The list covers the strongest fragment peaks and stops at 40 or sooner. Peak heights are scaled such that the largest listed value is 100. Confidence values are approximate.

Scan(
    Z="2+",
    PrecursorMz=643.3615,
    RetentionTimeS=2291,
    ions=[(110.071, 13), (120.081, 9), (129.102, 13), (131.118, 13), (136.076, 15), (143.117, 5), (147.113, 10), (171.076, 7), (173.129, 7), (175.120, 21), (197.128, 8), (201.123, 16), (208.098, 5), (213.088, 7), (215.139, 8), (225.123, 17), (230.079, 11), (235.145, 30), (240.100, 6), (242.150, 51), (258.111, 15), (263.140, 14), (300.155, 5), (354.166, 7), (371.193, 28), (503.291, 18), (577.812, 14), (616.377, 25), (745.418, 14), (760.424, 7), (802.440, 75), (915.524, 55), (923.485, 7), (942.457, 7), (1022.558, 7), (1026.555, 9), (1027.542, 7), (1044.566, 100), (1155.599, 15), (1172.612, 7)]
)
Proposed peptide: IQELGEITNLR, confident, 99%
Molecular formula: C55H96N16O19; Theoretical neutral mass: 1284.7038 Da; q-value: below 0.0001; From protein: Laminin subunit beta 3 (LAMB3, F1MMK1); Organism: Bos taurus
Matched peaks: y9 = 1044.566 | y7 = 802.440 | y8 = 915.524 | b2 = 242.150 | b3 = 371.193 | y5 = 616.377 | y1 = 175.120 | y4 = 503.291 | b2-NH3 = 225.123 | y10-NH3 = 1155.599 | y10-H2O^2 = 577.812 | y6 = 745.418 | y9-H2O = 1026.555 | int. IT = 215.139 | int. IT-H2O = 197.128 | y9-NH3 = 1027.542 | b3-NH3 = 354.166 | int. ELG = 300.155

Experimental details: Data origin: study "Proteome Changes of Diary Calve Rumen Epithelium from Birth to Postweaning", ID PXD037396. Species sampled: Bos taurus. Sample conditions: strain: Holstein; material: rumen epithelium. Protease: trypsin. Instrument: Q Exactive HF, HCD.